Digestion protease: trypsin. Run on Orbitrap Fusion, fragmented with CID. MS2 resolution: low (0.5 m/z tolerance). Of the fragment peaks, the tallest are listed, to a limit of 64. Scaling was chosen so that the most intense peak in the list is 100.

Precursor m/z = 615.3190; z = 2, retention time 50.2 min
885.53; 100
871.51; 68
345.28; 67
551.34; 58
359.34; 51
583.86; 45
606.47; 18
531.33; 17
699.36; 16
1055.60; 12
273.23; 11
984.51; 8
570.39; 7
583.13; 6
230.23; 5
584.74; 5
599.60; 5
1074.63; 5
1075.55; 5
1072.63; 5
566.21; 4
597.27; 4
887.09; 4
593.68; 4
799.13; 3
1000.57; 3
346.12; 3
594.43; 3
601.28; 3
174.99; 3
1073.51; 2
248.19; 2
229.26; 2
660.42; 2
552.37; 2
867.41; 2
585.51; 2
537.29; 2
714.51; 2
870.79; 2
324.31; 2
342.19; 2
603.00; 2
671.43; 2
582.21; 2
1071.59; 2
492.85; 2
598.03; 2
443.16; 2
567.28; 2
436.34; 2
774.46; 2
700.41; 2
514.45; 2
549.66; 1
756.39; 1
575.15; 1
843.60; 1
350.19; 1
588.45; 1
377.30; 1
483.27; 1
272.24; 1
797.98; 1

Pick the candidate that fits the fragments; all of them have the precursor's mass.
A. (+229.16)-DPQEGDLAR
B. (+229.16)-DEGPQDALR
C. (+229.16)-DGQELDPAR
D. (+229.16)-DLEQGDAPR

A fits best.

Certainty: confident, 99%
Fragment annotation:
b1	345.28
y3	359.34
y5	531.33
b3	570.39
precursor-H2O(2+)	606.47
y6	660.42
b4	699.36
b4 iso1	700.41
y8-H2O	867.41
b6	871.51
y8	885.53
b7	984.51
b8	1055.60